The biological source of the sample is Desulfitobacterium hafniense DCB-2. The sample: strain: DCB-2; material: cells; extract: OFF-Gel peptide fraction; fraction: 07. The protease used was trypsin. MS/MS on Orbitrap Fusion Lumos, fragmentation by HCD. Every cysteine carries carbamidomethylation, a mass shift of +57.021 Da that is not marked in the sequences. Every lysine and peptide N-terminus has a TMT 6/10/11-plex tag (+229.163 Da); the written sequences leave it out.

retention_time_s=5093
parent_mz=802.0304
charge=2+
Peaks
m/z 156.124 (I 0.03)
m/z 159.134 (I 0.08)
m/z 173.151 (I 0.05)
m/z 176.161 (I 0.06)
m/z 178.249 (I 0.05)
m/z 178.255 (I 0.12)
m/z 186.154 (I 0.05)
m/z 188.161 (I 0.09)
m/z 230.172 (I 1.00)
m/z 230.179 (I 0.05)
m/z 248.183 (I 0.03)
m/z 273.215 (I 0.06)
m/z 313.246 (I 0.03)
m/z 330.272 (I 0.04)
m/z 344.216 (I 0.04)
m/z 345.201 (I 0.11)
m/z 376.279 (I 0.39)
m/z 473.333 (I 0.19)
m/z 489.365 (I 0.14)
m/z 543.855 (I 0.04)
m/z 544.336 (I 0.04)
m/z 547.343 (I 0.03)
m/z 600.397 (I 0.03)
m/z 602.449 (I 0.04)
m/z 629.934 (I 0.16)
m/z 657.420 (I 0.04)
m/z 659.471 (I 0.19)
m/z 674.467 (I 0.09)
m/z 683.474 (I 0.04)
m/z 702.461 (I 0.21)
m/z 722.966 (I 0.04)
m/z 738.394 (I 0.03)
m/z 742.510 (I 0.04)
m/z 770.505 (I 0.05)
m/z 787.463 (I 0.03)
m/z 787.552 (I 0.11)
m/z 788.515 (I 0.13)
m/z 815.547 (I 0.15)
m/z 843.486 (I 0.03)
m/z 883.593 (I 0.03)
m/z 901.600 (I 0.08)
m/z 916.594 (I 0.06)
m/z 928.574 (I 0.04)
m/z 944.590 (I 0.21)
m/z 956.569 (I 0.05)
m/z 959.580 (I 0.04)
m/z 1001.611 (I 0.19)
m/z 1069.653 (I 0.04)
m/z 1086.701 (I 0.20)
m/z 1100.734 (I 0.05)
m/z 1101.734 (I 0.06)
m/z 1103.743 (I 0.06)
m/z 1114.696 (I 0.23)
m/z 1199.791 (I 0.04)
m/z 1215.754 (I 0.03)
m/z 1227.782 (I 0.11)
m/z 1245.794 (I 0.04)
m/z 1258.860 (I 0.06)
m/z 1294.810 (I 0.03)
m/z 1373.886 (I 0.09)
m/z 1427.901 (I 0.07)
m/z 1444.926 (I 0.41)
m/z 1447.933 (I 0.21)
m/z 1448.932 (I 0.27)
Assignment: DKIEGLLK
Confidence: very strong
Modified residues: only the fixed ones; Bonds covered: 7 of 7; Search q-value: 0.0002; Protein match: Protein O-D-mannosyltransferase (Dhaf_4667, B8FXR3); Residues: 102-109; Species: Desulfitobacterium hafniense; Stretches of unproven order: none
Identified fragments: 230.172 (intact tag), 345.201 (b1), 376.279 (y1), 489.365 (y2), 600.397 (int. KIE), 602.449 (y3), 629.934 (y7^2+), 657.420 (int. KIEG), 659.471 (y4), 674.467 (a2), 702.461 (b2), 770.505 (y5-H2O), 787.552 (a3), 788.515 (y5), 815.547 (b3), 883.593 (y6-H2O), 901.600 (y6), 916.594 (a4), 944.590 (b4), 1001.611 (b5), 1086.701 (a6), 1114.696 (b6), 1199.791 (a7), 1227.782 (b7), 1258.860 (y7)